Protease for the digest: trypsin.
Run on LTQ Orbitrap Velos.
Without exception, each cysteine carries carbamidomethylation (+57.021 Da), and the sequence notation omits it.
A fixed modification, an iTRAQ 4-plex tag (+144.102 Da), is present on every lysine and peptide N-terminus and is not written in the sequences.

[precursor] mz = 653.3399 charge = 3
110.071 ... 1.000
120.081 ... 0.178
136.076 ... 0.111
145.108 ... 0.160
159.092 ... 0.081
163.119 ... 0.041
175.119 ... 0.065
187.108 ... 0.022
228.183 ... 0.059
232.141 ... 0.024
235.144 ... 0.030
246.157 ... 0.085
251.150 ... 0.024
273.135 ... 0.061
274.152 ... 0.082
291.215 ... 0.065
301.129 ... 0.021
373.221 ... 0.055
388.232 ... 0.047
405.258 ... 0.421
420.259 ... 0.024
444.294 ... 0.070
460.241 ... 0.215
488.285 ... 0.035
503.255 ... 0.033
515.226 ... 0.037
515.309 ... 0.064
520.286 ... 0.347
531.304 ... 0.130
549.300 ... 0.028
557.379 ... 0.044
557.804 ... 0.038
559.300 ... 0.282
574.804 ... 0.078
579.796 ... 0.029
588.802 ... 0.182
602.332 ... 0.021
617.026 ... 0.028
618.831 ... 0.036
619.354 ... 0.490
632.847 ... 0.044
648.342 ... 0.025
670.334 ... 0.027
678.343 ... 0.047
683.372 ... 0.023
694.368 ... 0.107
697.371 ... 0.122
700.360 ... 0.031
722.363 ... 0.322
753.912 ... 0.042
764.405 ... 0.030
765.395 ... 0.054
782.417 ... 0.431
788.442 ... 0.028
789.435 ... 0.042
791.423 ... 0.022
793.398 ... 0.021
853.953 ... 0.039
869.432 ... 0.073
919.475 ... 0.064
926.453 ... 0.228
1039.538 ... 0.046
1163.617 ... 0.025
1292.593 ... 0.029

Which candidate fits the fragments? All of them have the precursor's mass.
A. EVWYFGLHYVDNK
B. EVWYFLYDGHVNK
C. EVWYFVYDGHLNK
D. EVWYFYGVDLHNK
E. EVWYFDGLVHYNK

Answer A: EVWYFGLHYVDNK. Matched ions (b and y): 19 for A, 10 for B, 10 for C, 10 for D and 10 for E.

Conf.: secure
Identified fragments:
| m/z | ion |
|---|---|
| 110.071 | immonium H |
| 120.081 | immonium F |
| 136.076 | immonium Y |
| 145.108 | whole tag |
| 159.092 | immonium W |
| 246.157 | a(1) |
| 251.150 | int. LH |
| 273.135 | int. HY-28 |
| 274.152 | b(1) |
| 291.215 | y(1) |
| 301.129 | int. HY |
| 373.221 | b(2) |
| 388.232 | y(2)-17 |
| 405.258 | y(2) |
| 460.241 | y(6)^2 |
| 503.255 | y(3)-17 |
| 515.226 | int. HYVD |
| 520.286 | y(3) |
| 531.304 | a(3) |
| 559.300 | b(3) |
| 579.796 | b(8)-18^2 |
| 588.802 | b(8)^2 |
| 602.332 | y(4)-17 |
| 618.831 | y(9)^2 |
| 619.354 | y(4) |
| 670.334 | b(9)^2 |
| 694.368 | a(4) |
| 700.360 | y(10)^2 |
| 722.363 | b(4) |
| 764.405 | y(5)-18 |
| 765.395 | y(5)-17 |
| 782.417 | y(5) |
| 793.398 | y(11)^2 |
| 869.432 | b(5) |
| 919.475 | y(6) |
| 926.453 | b(6) |
| 1039.538 | b(7) |